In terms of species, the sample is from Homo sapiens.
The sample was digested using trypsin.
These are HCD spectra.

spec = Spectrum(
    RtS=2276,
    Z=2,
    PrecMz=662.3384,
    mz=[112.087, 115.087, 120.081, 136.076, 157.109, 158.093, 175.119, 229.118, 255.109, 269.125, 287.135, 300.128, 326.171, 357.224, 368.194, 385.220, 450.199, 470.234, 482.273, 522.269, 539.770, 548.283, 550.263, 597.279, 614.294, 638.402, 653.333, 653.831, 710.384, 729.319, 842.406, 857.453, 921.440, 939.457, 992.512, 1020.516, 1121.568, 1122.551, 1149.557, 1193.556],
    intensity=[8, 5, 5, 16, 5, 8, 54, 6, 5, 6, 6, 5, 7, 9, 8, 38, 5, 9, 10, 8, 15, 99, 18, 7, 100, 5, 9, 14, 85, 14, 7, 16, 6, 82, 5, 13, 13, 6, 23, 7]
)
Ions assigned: y1 at 175.12, y4 at 614.29, y5 at 729.32, y6 at 842.41, y7 at 939.46, y7 2+ at 470.23, y8 2+ at 548.28, b2 at 229.12, b3 at 385.22, b4 at 482.27, b6 at 710.38, b7 at 857.45, b8 at 1020.52, b9 at 1149.56, y1-H2O at 157.11, y1-NH3 at 158.09, y2-NH3 at 287.14, y3-NH3 at 450.20, y7-H2O at 921.44, y8-NH3 2+ at 539.77, y9-NH3 at 1193.56, b3-NH3 at 368.19, a3 at 357.22, a9 at 1121.57, precursor-H2O 2+ at 653.33, precursor-NH3 2+ at 653.83, internal PLD at 326.17, immonium R-NH3 at 112.09, immonium F at 120.08, immonium Y at 136.08
Peptide call: LDRPLDFYER
Estimated probability: 99%
Mods: none
Chemical formula: C60H90N16O18
Monoisotopic mass: 1322.6619 Da
Precursor mass error: +0.3 ppm
Matched intensity: 91%
Bond coverage: 8 of 9
Protein: Cadherin-related family member 5 (CDHR5, Q9HBB8)
Organism: Homo sapiens
Precursor neutral mass: 1322.662 Da
Order taken from the database: L1-D2